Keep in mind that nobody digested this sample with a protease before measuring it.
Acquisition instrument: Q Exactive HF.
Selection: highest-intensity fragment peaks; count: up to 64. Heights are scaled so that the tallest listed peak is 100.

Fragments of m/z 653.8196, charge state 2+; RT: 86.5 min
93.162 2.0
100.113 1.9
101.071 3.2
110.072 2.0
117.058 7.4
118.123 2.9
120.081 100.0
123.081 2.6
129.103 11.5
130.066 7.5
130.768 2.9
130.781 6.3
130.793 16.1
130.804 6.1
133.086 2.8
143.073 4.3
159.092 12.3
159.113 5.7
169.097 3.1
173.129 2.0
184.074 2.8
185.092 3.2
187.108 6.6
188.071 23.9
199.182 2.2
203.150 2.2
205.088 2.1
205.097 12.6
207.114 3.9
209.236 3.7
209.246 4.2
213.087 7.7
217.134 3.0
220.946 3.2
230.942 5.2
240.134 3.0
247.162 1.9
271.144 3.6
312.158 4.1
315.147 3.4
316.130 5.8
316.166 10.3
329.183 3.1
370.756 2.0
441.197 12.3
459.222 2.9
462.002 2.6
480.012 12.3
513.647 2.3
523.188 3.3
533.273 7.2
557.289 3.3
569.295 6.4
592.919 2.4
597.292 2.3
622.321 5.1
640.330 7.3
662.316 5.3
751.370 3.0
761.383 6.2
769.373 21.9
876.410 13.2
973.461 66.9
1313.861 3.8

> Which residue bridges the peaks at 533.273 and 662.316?
Subtraction gives 129.043, which matches the residue mass of glutamate (E) (129.043).

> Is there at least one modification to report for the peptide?
No modifications to list.

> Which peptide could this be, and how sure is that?
VSFPDVEKAEW - 0.99

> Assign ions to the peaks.
120.08 immonium F, 159.09 immonium W, 159.11 a2, 169.10 b2-H2O, 185.09 int PD-CO, 187.11 b2, 205.10 y1, 213.09 int PD, 312.16 int PDV, 316.13 y2-H2O, 316.17 b3-H2O, 329.18 int EKA, 441.20 int PDVE, 459.22 int FPDV, 533.27 y4, 569.30 int PDVEK, 640.33 int PDVEKA, 662.32 y5, 761.38 y6, 876.41 y7, 973.46 y8

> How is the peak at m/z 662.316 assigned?
m/z 662.316, ion y5, the last 5 residues (EKAEW), charge 1+.